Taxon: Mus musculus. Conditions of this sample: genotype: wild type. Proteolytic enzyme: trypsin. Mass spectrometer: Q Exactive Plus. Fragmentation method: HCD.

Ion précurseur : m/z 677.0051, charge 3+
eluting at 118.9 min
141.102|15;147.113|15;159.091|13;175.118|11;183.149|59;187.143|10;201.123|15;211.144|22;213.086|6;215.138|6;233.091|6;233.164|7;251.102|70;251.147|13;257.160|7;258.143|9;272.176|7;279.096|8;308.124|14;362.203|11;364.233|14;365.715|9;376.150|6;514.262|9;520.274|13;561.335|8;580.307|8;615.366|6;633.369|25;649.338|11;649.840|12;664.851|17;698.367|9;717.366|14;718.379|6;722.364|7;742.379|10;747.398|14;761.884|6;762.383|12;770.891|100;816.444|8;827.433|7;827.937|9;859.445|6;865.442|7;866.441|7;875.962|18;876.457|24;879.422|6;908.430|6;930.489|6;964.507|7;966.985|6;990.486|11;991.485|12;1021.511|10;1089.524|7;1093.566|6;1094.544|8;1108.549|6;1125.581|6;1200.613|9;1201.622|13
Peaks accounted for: 770.89 (y14++); 251.10 (a2); 876.46 (y16++ 13C); 875.96 (y16++); 664.85 (y12++); 147.11 (y1); 520.27 (y5); 762.38 (y14-NH3++); 362.20 (y3); 258.14 (y2-NH3); 827.94 (y15++ 13C); 279.10 (b2); 866.44 (y8 13C); 865.44 (y8); 827.43 (y15++); 722.36 (y13++); 257.16 (y2-H2O); 964.51 (y9); 761.88 (y14-H2O++); 376.15 (b3)
Best hit: DYPLPDVAH[+57.0215]VTMLSASQK [likely]